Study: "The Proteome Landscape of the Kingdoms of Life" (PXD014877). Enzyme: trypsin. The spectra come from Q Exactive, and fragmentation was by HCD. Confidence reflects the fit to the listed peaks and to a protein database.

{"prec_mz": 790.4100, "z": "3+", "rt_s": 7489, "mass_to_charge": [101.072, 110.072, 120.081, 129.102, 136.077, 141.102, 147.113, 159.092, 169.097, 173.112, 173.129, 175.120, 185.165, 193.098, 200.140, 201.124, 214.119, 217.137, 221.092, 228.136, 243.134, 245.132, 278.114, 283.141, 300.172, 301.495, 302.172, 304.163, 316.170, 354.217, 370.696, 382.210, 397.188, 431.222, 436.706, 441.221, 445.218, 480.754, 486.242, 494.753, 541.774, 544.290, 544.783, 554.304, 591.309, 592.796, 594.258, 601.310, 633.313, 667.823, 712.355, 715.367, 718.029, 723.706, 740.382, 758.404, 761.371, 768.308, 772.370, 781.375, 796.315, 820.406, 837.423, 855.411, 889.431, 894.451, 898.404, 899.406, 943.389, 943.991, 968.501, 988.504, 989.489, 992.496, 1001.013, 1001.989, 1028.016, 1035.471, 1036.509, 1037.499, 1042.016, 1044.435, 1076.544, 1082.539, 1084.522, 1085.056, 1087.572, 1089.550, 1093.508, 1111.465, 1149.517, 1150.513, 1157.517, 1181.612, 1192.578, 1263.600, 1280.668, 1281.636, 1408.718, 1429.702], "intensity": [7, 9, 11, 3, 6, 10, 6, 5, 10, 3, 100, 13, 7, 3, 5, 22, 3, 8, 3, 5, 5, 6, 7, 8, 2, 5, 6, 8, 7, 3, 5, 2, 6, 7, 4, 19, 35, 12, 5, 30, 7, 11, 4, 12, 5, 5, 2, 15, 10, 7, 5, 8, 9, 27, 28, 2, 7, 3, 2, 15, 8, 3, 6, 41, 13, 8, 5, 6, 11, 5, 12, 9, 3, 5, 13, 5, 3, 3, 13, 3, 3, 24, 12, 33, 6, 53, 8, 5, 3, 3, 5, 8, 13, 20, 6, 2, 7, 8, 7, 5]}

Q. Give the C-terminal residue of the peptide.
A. Arginine, i.e. R.

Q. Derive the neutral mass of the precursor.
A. Neutral mass = 3 × (m/z − 1.00728) = 2368.208 Da.

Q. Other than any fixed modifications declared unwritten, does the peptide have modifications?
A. No, none.

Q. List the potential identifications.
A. SLPANVNHQQVVNIDWIHER (99%)

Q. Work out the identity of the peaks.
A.
ion	m/z
immonium Q	101.072
immonium H	110.072
internal PA-CO	141.102
immonium W	159.092
internal PA	169.097
a2	173.129
y1	175.120
internal QV-CO	200.140
b2	201.124
internal NV	214.119
internal QV	228.136
internal PAN	283.141
internal WI	300.172
y2	304.163
y5 2+	370.696
internal PANV	382.210
y3	441.221
y8 2+	541.774
y4	554.304
y9 2+	591.309
internal PANVNH	633.313
y18 3+	723.706
y5	740.382
y13 2+	837.423
y6	855.411
y14 2+	894.451
y15 2+	943.991
y7	968.501
y16-NH3 2+	992.496
y16 2+	1001.013
y17-NH3 2+	1028.016
y17 2+	1036.509
y18-NH3 2+	1076.544
y8	1082.539
y18 2+	1085.056
b10	1089.550
y9	1181.612
y10	1280.668
y11	1408.718
Probably mixed in: GYGFITFSDSEC[+57.0215]AK, charge 2, m/z 791.35; its peaks: y1 147.113, b2 221.092, b3 278.114, y5 594.258, y7 796.315, y8 943.389, y9 1044.435, y10 1157.517